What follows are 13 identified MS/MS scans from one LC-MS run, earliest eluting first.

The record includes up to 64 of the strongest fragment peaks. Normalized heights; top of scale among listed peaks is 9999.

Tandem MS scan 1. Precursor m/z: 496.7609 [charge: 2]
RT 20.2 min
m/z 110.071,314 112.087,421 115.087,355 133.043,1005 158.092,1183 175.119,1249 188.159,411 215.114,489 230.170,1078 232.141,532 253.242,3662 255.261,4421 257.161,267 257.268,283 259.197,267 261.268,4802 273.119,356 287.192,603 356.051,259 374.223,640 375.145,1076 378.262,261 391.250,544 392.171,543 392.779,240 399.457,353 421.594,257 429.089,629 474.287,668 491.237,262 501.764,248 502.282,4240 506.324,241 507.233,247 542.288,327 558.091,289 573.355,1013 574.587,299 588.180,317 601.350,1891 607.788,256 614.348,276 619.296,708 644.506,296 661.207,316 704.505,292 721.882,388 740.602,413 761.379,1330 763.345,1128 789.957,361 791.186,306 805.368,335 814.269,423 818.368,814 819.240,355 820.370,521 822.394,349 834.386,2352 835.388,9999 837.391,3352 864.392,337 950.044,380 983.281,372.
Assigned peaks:
175.119: y1
232.141: y2
392.171: y3
491.237: y4
619.296: y5
287.192: b1
374.223: b2
502.282: b3
601.350: b4
761.379: b5
158.092: y1-NH3
215.114: y2-NH3
375.145: y3-NH3
259.197: a1
474.287: a3
573.355: a4
112.087: immonium R-NH3
133.043: immonium C(cam)
230.170: cleaved tag
Assignment: [TMT6plex]-GSQVC[Carbamidomethyl]GR [99%]
Source protein: Ectoine hydroxylase (MGAL_10B050214, A0A8B6EA29) | Protein's organism: Mytilus galloprovincialis

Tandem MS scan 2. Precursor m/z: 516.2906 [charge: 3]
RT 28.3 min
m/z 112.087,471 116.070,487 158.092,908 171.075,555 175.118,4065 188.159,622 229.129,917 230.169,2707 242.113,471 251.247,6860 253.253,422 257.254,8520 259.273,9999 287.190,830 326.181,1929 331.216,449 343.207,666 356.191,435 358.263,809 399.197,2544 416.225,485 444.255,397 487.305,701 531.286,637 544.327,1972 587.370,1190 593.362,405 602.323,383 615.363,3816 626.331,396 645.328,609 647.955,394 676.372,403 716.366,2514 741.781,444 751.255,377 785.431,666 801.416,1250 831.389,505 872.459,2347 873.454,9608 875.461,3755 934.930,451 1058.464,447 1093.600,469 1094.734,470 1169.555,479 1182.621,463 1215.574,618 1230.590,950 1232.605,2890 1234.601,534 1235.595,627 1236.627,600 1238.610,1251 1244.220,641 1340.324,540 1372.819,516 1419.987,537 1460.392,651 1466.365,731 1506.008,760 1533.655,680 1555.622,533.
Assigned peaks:
175.118: y1
343.207: y3
444.255: y4
531.286: y5
602.323: y6
716.366: y7
831.389: y8
158.092: y1-NH3
229.129: y2-NH3
326.181: y3-NH3
331.216: a1
112.087: immonium R-NH3
230.169: cleaved tag
Assignment: [TMT6plex]-EK[TMT6plex]DNASTPAR [90%]
Source protein: Nucleolin (MGAL_10B047439, A0A8B6EPX2) | Protein's organism: Mytilus galloprovincialis

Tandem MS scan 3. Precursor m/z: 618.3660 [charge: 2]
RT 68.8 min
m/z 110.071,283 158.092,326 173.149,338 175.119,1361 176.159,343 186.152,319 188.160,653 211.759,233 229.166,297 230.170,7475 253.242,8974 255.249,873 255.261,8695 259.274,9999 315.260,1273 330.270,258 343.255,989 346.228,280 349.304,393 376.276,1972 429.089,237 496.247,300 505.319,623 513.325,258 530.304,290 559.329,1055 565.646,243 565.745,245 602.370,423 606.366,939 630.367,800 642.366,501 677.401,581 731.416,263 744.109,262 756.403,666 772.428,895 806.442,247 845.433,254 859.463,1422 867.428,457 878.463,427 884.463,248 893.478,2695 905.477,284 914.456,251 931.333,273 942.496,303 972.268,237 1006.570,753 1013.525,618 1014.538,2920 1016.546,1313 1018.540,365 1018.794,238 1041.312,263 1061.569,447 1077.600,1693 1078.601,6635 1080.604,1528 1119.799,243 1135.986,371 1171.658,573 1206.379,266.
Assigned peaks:
376.276: y1
505.319: y2
606.366: y3
677.401: y4
806.442: y5
893.478: y6
343.255: b1
559.329: b3
630.367: b4
731.416: b5
315.260: a1
602.370: a4
230.170: cleaved tag
Assignment: [TMT6plex]-ISEATEK[TMT6plex] [90%]
Source protein: THO complex subunit 7 (MGAL_10B079470, A0A8B6G9T6) | Protein's organism: Mytilus galloprovincialis

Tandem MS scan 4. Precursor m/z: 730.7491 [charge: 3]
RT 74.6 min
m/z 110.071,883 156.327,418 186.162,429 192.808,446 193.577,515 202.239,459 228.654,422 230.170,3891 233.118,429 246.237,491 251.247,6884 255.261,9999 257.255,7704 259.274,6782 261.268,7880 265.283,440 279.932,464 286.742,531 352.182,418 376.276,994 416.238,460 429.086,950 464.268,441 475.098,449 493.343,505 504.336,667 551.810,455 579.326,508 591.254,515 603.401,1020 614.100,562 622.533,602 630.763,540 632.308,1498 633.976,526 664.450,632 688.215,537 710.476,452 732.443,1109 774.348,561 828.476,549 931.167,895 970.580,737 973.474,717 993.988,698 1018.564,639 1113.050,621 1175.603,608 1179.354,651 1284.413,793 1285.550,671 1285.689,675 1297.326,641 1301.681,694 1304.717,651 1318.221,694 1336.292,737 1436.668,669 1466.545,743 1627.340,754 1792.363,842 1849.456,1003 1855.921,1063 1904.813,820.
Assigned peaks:
376.276: y1
504.336: y2
603.401: y3
732.443: y4
416.238: b2
632.308: b4
973.474: b7
828.476: y10-H2O^2
230.170: cleaved tag
Assignment: [TMT6plex]-GETDNINK[TMT6plex]QEVQK[TMT6plex] [90%]
Source protein: Arpin (MGAL_10B057181, A0A8B6BY90) | Protein's organism: Mytilus galloprovincialis

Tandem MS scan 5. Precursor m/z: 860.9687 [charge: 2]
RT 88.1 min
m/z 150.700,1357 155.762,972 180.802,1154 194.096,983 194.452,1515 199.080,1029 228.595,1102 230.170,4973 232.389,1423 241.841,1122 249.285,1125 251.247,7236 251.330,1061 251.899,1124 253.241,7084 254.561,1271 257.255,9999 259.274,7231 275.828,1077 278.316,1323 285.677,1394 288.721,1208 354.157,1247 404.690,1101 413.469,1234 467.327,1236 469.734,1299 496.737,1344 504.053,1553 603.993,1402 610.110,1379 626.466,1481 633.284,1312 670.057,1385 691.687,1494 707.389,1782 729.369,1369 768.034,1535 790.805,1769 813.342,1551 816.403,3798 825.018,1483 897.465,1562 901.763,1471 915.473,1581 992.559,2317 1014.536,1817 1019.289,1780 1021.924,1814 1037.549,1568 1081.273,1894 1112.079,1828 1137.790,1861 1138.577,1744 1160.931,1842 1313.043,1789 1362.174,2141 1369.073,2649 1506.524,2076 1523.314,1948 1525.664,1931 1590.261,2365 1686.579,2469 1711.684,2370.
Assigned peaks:
707.389: y4
992.559: y7
729.369: b4
816.403: b5
915.473: b6
1014.536: b7
897.465: b6-H2O
230.170: cleaved tag
Assignment: [TMT6plex]-NQEQSVVMEAK[TMT6plex] [90%]
Source protein: Aminopeptidase (MGAL_10B019629, A0A8B6D196) | Protein's organism: Mytilus galloprovincialis

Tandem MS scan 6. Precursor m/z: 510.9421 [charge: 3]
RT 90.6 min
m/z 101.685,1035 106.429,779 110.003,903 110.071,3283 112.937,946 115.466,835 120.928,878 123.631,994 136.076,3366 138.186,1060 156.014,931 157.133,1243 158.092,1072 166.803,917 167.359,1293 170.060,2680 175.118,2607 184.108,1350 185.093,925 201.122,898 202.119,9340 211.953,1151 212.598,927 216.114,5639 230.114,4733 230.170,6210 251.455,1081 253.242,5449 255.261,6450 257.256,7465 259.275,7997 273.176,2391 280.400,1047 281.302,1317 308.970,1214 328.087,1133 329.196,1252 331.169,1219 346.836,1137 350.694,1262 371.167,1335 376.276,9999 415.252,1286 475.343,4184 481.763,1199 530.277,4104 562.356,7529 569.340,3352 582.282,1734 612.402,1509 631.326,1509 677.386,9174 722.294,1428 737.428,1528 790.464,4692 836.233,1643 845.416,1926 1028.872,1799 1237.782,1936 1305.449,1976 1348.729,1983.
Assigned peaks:
175.118: y1
569.340: y5
737.428: y7
415.252: b2
530.277: b3
631.326: b4
158.092: y1-NH3
136.076: immonium Y
230.170: cleaved tag
Assignment: [TMT6plex]-ANDTYPAPSPLR [90%]
Source protein: Tektin (MGAL_10B026084, A0A8B6GHQ1) | Protein's organism: Mytilus galloprovincialis

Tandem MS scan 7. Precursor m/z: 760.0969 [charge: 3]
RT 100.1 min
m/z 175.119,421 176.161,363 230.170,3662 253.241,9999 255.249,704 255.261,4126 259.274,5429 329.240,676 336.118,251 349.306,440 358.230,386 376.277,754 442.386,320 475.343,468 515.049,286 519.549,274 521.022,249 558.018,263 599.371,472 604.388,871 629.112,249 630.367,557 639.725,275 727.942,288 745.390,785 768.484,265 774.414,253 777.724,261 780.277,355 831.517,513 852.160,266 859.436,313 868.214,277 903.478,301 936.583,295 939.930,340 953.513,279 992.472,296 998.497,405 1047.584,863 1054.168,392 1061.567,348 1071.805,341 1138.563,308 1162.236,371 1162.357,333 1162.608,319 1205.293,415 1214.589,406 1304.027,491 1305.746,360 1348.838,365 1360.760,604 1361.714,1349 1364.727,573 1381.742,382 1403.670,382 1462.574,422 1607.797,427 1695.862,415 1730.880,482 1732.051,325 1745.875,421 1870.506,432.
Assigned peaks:
376.277: y1
475.343: y2
604.388: y3
831.517: y5
1047.584: y7
329.240: b1
630.367: b4
745.390: b5
230.170: cleaved tag
Assignment: [TMT6plex]-VVSDDK[TMT6plex]ESENIEVK[TMT6plex] [90%]
Source protein: Androglobin (MGAL_10B065436, A0A8B6EPP0) | Protein's organism: Mytilus galloprovincialis

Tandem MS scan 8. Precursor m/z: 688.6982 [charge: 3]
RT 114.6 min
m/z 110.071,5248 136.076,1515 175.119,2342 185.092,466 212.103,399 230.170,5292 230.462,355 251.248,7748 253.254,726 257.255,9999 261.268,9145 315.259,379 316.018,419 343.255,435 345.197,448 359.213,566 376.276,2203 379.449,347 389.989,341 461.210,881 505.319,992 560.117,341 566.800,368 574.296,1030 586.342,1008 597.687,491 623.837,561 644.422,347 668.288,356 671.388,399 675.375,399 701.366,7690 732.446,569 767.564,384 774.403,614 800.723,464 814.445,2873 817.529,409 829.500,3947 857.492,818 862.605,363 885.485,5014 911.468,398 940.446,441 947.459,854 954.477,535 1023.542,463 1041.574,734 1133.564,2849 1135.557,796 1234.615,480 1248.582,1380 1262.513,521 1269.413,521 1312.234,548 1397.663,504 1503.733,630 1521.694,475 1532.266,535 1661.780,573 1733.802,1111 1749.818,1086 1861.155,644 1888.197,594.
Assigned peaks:
175.119: y1
461.210: y4
574.296: y5
947.459: y8
1133.564: y10
1248.582: y11
345.197: b1
623.837: b7^2
230.170: cleaved tag
Assignment: [TMT6plex]-DNK[TMT6plex]DSVEMIIGNDR [90%]

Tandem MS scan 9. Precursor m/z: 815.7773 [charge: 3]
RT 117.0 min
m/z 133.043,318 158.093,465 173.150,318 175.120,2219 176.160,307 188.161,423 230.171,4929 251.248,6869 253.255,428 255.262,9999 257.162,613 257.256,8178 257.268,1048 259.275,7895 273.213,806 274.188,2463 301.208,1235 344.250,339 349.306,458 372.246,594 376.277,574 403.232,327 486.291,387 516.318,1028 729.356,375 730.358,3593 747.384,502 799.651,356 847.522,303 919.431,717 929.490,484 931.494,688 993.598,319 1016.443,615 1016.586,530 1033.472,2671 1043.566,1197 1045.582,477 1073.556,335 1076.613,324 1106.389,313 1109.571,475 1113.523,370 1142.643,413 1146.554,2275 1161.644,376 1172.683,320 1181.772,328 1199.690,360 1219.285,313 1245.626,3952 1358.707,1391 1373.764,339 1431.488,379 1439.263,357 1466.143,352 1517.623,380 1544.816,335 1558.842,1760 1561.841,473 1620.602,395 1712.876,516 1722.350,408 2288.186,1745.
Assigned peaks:
175.120: y1
274.188: y2
403.232: y3
516.318: y4
919.431: y7
1033.472: y8
1146.554: y9
1245.626: y10
1358.707: y11
301.208: b1
372.246: b2
486.291: b3
730.358: b5
158.093: y1-NH3
257.162: y2-NH3
1016.443: y8-NH3
273.213: a1
344.250: a2
133.043: immonium C(cam)
230.171: cleaved tag
Assignment: [TMT6plex]-AANEDK[TMT6plex]IVINNC[Carbamidomethyl]ELEVR [99%]
Source protein: Lupus La protein (MGAL_10B084019, A0A8B6G660) | Protein's organism: Mytilus galloprovincialis

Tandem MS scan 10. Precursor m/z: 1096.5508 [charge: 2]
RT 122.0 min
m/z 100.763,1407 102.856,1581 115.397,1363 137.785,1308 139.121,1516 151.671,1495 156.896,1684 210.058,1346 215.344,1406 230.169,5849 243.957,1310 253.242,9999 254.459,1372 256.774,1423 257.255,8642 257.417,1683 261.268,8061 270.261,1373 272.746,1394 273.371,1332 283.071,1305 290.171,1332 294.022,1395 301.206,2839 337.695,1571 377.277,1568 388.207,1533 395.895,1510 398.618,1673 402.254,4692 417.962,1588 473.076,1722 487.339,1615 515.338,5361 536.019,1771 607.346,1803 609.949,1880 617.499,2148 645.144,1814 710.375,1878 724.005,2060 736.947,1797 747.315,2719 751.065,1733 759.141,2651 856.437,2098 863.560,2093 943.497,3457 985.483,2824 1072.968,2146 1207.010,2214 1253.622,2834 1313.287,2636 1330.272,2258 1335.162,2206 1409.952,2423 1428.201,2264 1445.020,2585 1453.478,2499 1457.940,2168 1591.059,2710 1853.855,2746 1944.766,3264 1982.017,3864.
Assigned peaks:
856.437: y5
985.483: y6
301.206: b1
402.254: b2
515.338: b3
943.497: b7
487.339: a3
230.169: cleaved tag
Assignment: [TMT6plex]-ATLANQDTYEGMYEK[TMT6plex] [90%]
Source protein: Radial spoke head 1 homolog (MGAL_10B001811, A0A8B6D4J4) | Protein's organism: Mytilus galloprovincialis

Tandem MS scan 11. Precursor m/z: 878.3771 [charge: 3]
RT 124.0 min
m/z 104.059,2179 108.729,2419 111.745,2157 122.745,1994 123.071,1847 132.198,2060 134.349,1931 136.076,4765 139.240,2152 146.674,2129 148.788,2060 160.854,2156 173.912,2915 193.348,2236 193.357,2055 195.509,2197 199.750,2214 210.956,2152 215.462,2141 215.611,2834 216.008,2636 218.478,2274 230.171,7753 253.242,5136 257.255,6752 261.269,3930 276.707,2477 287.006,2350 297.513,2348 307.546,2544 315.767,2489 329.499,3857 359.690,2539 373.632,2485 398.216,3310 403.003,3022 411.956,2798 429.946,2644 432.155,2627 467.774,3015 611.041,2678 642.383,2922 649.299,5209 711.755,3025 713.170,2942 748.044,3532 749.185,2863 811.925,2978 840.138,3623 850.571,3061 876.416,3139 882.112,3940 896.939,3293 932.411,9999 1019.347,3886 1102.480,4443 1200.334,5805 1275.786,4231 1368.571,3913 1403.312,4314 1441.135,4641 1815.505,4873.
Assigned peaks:
1102.480: y6
649.299: b3
932.411: b6
1368.571: b10
136.076: immonium Y
230.171: cleaved tag
Assignment: [TMT6plex]-C[Carbamidomethyl]VC[Carbamidomethyl]PADYTGDYC[Carbamidomethyl]EC[Carbamidomethyl]YNK[TMT6plex] [90%]
Source protein: Integrin beta (MGAL_10B063818, A0A8B6D8N2) | Protein's organism: Mytilus galloprovincialis

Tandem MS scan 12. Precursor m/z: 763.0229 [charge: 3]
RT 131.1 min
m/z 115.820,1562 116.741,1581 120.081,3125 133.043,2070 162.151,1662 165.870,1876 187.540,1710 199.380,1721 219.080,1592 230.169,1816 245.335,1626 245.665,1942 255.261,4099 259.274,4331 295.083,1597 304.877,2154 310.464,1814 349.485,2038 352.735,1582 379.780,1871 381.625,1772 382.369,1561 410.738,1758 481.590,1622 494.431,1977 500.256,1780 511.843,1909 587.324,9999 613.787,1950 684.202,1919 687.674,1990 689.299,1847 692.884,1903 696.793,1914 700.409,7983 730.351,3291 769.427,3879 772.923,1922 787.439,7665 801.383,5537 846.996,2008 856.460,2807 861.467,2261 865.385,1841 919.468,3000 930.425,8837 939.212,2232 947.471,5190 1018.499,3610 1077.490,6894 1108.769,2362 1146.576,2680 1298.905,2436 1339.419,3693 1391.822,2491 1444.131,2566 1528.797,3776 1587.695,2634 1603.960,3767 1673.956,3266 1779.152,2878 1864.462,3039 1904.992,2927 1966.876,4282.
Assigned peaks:
865.385: y7
587.324: b3
700.409: b4
787.439: b5
947.471: b6
1018.499: b7
1146.576: b8
500.256: y4-CH4SO
730.351: y6-CH4SO
801.383: y7-CH4SO
930.425: y8-CH4SO
1077.490: y9-CH4SO
769.427: b5-H2O
120.081: immonium F
133.043: immonium C(cam)
230.169: cleaved tag
Assignment: [TMT6plex]-DLELSC[Carbamidomethyl]AQFEATEQNM[Oxidation]R [90%]

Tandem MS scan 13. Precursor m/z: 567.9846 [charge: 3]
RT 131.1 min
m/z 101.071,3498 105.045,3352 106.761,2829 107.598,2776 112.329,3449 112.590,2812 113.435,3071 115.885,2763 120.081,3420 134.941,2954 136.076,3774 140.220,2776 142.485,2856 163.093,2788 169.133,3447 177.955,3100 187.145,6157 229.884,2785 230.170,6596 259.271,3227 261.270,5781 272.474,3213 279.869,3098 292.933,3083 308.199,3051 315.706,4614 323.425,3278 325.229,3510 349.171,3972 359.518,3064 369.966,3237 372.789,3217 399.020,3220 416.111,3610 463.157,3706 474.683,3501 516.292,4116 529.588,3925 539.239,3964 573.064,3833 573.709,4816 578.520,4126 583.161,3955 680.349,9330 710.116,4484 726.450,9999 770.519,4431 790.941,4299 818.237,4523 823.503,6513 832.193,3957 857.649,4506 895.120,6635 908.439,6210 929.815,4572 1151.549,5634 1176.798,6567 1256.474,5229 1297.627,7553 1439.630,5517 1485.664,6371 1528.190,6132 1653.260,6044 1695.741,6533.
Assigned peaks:
726.450: y6
823.503: y7
680.349: b4
101.071: immonium Q
136.076: immonium Y
230.170: cleaved tag
Assignment: [TMT6plex]-ETYGAQPPVELLR [90%]
Source protein: Dynein heavy chain, axonemal (MGAL_10B002920, A0A8B6BVQ6) | Protein's organism: Mytilus galloprovincialis

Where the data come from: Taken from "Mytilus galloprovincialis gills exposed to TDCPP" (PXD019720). Source species: Mytilus galloprovincialis. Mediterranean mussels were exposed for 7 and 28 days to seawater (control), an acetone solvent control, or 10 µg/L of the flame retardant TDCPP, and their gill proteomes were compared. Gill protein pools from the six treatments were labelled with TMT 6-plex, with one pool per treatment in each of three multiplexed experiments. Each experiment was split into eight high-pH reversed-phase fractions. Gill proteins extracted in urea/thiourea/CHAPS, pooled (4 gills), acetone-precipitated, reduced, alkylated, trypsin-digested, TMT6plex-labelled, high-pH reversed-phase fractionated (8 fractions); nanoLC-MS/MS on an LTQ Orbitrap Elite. The sample was digested using trypsin. The instrument in this experiment was LTQ Orbitrap Elite.